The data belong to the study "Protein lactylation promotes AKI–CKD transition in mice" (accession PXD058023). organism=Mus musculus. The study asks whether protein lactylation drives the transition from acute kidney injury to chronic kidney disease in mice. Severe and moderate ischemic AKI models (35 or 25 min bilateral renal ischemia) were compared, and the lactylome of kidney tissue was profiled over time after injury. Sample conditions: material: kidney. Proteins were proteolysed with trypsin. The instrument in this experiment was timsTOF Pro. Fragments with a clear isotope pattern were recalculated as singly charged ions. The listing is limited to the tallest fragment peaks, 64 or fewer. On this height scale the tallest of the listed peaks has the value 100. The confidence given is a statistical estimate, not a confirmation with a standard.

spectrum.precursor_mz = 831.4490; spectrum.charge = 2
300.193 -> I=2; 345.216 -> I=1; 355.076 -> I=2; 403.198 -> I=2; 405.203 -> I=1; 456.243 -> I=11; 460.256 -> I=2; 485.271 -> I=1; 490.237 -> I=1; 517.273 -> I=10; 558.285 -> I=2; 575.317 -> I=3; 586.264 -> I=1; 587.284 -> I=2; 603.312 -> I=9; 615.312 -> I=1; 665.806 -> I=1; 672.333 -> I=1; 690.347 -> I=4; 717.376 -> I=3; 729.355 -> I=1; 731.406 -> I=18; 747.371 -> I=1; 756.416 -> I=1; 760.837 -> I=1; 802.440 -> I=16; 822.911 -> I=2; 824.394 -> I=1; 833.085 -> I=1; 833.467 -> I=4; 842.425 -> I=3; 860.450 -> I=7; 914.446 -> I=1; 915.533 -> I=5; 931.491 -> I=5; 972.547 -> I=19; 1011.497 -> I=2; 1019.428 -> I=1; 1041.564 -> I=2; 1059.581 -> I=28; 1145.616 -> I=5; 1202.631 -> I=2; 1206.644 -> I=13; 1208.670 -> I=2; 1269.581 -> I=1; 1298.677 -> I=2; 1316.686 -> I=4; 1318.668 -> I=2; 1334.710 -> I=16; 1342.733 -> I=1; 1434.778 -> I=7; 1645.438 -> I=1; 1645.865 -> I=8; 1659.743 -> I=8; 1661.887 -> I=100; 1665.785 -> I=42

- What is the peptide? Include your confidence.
  LDVQFSGLAK[+86.0368]GDAVR
Posterior probability: 90%
Other candidates: none found

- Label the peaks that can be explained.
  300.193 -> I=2 a3; 345.216 -> I=1 ?; 355.076 -> I=2 ?; 403.198 -> I=2 ?; 405.203 -> I=1 ?; 456.243 -> I=11 b4; 460.256 -> I=2 y4; 485.271 -> I=1 ?; 490.237 -> I=1 ?; 517.273 -> I=10 y5; 558.285 -> I=2 ?; 575.317 -> I=3 a5; 586.264 -> I=1 ?; 587.284 -> I=2 ?; 603.312 -> I=9 b5; 615.312 -> I=1 ?; 665.806 -> I=1 ?; 672.333 -> I=1 b6-H2O; 690.347 -> I=4 b6; 717.376 -> I=3 ?; 729.355 -> I=1 b7-H2O; 731.406 -> I=18 y6; 747.371 -> I=1 b7; 756.416 -> I=1 ?; 760.837 -> I=1 ?; 802.440 -> I=16 y7; 822.911 -> I=2 ?; 824.394 -> I=1 ?; 833.085 -> I=1 ?; 833.467 -> I=4 ?; 842.425 -> I=3 b8-H2O; 860.450 -> I=7 b8; 914.446 -> I=1 b9-NH3; 915.533 -> I=5 y8; 931.491 -> I=5 b9; 972.547 -> I=19 y9; 1011.497 -> I=2 ?; 1019.428 -> I=1 ?; 1041.564 -> I=2 y10-H2O; 1059.581 -> I=28 y10; 1145.616 -> I=5 b10; 1202.631 -> I=2 b11; 1206.644 -> I=13 y11; 1208.670 -> I=2 ?; 1269.581 -> I=1 ?; 1298.677 -> I=2 ?; 1316.686 -> I=4 y12-H2O; 1318.668 -> I=2 ?; 1334.710 -> I=16 y12; 1342.733 -> I=1 ?; 1434.778 -> I=7 ?; 1645.438 -> I=1 ?; 1645.865 -> I=8 ?; 1659.743 -> I=8 ?; 1661.887 -> I=100 precursor; 1665.785 -> I=42 ?

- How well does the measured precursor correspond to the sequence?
  The theoretical m/z is 831.4465, which gives an error of +3.0 ppm.

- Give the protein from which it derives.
  Filamin-A (Flna, Q8BTM8), residues 907 to 921.